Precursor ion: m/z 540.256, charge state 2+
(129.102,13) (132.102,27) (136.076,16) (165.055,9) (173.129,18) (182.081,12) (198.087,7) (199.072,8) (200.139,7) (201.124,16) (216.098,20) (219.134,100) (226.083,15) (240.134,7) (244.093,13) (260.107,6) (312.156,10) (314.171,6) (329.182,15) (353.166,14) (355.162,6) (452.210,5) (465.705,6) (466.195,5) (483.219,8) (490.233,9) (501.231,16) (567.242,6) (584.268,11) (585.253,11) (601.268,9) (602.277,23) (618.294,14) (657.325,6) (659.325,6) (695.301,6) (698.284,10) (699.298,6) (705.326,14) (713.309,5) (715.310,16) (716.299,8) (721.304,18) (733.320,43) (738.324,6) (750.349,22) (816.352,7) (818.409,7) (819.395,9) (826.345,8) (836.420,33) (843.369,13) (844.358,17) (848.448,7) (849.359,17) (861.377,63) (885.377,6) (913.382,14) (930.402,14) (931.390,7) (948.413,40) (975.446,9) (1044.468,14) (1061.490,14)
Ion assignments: y1 at 132.102, y2-H2O at 201.124, a2 at 216.098, y2 at 219.134, b2-H2O at 226.083, b2 at 244.093, internal MQ at 260.107, y3-H2O at 329.182, b3-NH3 at 355.162, b8-H2O 2+ at 465.705, b8-NH3 2+ at 466.195, b4-H2O at 483.219, internal KETM at 490.233, b4 at 501.231, b5-H2O at 584.268, b5-NH3 at 585.253, b5 at 602.277, a6 at 705.326, b6-H2O at 715.310, b6-NH3 at 716.299, b6 at 733.320, y7-H2O at 818.409, y7-NH3 at 819.395, y7 at 836.420, b7-H2O at 843.369, b7-NH3 at 844.358, b7 at 861.377, b8-H2O at 930.402, b8-NH3 at 931.390, b8 at 948.413
Hits: {"NEKETMQSL": 0.99}
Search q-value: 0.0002
Measured neutral mass: 1078.497 Da

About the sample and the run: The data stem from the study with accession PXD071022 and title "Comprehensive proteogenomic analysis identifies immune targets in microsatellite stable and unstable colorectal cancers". Source organism: Homo sapiens. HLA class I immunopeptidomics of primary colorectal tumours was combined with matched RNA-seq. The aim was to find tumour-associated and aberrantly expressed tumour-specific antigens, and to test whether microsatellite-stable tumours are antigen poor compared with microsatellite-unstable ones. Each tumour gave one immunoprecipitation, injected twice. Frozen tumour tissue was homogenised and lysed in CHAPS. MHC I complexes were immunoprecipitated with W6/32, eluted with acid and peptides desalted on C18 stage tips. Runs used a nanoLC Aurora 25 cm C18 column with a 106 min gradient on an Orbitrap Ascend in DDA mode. Sample conditions: material: primary tumor tissue (large intestine); clinical group: colorectal adenocarcinoma; extract: HLA class I peptides (W6/32 immunoprecipitation). Sample preparation did not include digestion with a protease. Data were collected on Orbitrap Ascend.